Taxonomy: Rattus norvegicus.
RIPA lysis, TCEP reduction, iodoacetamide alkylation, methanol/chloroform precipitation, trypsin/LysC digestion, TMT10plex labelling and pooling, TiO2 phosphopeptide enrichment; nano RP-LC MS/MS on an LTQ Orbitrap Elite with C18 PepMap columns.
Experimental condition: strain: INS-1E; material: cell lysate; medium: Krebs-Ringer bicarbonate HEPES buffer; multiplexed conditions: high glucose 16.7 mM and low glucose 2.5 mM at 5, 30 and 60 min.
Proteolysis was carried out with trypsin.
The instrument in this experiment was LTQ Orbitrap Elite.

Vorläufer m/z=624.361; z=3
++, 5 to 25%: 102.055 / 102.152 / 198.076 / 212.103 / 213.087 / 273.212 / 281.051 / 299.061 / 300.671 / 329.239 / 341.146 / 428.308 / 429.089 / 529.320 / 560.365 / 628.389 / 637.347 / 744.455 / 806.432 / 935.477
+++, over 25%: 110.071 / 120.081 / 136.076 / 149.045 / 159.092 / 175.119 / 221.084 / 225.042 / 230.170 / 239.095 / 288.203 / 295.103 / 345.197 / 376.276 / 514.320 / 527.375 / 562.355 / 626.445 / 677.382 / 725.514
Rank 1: (tmt)-VVVVVPNEEDWK(tmt) (prob. 99%)
Chemical formula: C81[13C]8H141N17[15N]2O24 | Calculated monoisotopic mass: 1870.0606 Da | Bonds covered: 10 of 11 | Order taken from the database: P6-N7
Fragment assignments: 376.276 = y1, 626.445 = b4, 230.170 = whole tag, 527.375 = b3, 725.514 = b5, 562.355 = y2, 159.092 = imm(W), 677.382 = y3, 329.239 = b1, 428.308 = b2, 341.146 = internal-PNE, 102.055 = imm(E), 806.432 = y4, 935.477 = y5